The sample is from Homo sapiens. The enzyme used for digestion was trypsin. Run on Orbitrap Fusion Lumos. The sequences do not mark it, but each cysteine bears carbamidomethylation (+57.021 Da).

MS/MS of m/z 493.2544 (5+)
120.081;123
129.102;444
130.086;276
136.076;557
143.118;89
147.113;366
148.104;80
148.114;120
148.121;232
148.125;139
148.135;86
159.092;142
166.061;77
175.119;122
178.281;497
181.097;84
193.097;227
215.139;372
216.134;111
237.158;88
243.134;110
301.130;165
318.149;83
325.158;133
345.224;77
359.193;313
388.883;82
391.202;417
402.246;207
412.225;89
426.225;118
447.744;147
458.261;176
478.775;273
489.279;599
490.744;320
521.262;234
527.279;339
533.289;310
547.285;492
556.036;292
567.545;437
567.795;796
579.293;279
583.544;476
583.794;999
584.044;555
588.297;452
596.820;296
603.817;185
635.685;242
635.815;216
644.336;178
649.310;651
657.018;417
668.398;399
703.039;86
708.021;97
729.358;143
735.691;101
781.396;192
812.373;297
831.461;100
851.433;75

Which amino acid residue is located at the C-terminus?
Lysine, i.e. K.

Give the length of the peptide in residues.
20 residues in total.

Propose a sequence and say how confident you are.
IEDHSIRELVTQM[Oxidation]IHREPDK
Confidence: 99%

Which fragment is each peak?
  147.113 y1
  359.193 y3
  644.336 y5
  781.396 y6
  391.202 y6++
  447.744 y7++
  521.262 y8++
  635.815 y10++
  243.134 b2
  851.433 b7
  426.225 b7++
  490.744 b8++
  547.285 b9++
  596.820 b10++
  129.102 y1-H2O
  130.086 y1-NH3
  603.817 y10-CH4SO++
  215.139 a2
Probably co-isolated: SKELPLYCSGGLR/3 at m/z 493.93, with y1 175.119, b2 216.134, y3 345.224, y4 402.246, b4 458.261, y5 489.279, y6 649.310, b6 668.398, y7 812.373, b7 831.461